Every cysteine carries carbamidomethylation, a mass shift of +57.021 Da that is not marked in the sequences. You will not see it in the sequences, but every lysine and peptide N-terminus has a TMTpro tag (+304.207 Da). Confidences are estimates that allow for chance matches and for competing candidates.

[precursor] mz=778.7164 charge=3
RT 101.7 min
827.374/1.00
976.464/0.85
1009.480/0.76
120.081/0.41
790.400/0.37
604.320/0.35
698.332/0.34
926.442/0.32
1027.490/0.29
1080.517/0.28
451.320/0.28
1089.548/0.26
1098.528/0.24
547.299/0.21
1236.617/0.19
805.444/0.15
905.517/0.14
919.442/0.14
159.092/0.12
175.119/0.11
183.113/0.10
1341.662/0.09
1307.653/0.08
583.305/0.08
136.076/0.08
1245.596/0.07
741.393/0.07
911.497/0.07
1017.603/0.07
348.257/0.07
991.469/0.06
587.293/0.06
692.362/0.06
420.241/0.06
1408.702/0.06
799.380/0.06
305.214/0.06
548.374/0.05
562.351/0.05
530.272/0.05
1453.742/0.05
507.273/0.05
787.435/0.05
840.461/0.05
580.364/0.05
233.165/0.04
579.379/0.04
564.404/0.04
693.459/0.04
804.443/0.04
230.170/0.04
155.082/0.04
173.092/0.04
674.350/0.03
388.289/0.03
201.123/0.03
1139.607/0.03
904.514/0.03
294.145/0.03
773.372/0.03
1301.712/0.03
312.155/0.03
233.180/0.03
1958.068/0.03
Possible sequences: {"DYDEVTAFLGEWGPFQR": 0.99}
Modifications: only the fixed ones
Chemical formula: C102[13C]7H153N23[15N]2O32
Calculated monoisotopic mass: 2333.1289 Da
Error: -0.7 ppm
Matched intensity: 79%
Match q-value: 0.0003
Protein match: Organic cation/carnitine transporter 2 (Slc22a5, O70594)
Protein positions: 3-19
Taxon: Rattus norvegicus
Observed mass: 2333.127 Da
Order not fixed by the main ion series: P14-Q16
Peak annotations: [(175.119, "y1"), (547.299, "y4"), (604.320, "y5"), (790.400, "y6"), (919.442, "y7"), (976.464, "y8"), (1089.548, "y9"), (1236.617, "y10"), (1307.653, "y11"), (1408.702, "y12"), (420.241, "b1"), (583.305, "b2"), (698.332, "b3"), (827.374, "b4"), (926.442, "b5"), (1027.490, "b6"), (1098.528, "b7"), (1245.596, "b8"), (530.272, "y4-NH3"), (587.293, "y5-NH3"), (773.372, "y6-NH3"), (1009.480, "b6-H2O"), (1080.517, "b7-H2O"), (799.380, "a4"), (155.082, "int. GP"), (173.092, "int. TA"), (183.113, "int. VT-H2O"), (201.123, "int. VT"), (120.081, "Imm-F"), (136.076, "Imm-Y"), (159.092, "Imm-W"), (305.214, "tag ion")]

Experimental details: Species of origin: Rattus norvegicus. Conditions of this sample: material: hippocampus; time: aged (70 weeks old at start); tmt mix: ethanol gavage and water gavage rats; fraction: 2. Digestion of the proteins employed trypsin. The measurements were made on Q Exactive HF.